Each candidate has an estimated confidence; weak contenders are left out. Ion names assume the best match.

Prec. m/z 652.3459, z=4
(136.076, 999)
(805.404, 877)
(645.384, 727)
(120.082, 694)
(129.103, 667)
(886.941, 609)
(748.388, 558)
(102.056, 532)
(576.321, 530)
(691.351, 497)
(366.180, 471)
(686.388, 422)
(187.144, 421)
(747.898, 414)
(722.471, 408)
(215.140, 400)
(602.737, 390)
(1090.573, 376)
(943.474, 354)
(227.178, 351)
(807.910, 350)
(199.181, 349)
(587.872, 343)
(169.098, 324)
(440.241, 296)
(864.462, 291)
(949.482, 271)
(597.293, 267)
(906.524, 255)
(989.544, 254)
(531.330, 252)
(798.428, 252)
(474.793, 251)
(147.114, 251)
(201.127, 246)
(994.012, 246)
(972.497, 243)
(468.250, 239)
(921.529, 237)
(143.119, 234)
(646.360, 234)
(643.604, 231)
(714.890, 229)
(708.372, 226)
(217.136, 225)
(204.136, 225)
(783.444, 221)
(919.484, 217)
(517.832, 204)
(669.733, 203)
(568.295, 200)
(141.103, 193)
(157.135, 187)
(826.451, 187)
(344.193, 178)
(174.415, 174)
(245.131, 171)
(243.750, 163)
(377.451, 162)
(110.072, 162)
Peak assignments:
| m/z | ion |
|---|---|
| 147.11 | y1 |
| 204.14 | y2 |
| 468.25 | y4 |
| 597.29 | y5 |
| 722.47 | b7 |
| 474.79 | b9²⁺ |
| 531.33 | b10²⁺ |
| 587.87 | b11²⁺ |
| 645.38 | b12²⁺ |
| 783.44 | b14²⁺ |
| 129.10 | y1-H2O |
| 102.06 | imm(E) |
| 120.08 | imm(F) |
| 136.08 | imm(Y) |
Rank 1: KRGPIGIPELIDFEDESLETYGK
Match confidence: 0.90
Modified residues: none; Formula: C117H184N28O39; Calculated mass: 2605.3275 Da; Share of listed intensity explained: 30%; Bond coverage: 10 of 22; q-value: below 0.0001; Source protein: CoB--CoM heterodisulfide reductase iron-sulfur subunit D (DEACI_0461, A0A8S0WE39); Location: 242-264; Measured neutral mass: 2605.354 Da
Probably co-isolated: DIHPEVGKIPAITLYDIDDLREVVDQHR/5 at m/z 652.15, with b3 366.18, y3 440.24, b6 691.35, b9 989.54

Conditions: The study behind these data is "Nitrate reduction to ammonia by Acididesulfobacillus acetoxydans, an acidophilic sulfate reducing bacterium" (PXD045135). This sample is of Acididesulfobacillus acetoxydans origin. The sample: strain: DSM 29876; material: cells; medium: anoxic basal medium with glycerol and yeast extract; time: mid-exponential phase; treatment: nitrate as electron acceptor (20 mM nitrate). Proteolysis: trypsin. Fragmentation by HCD; spectra measured on Orbitrap Exploris 480.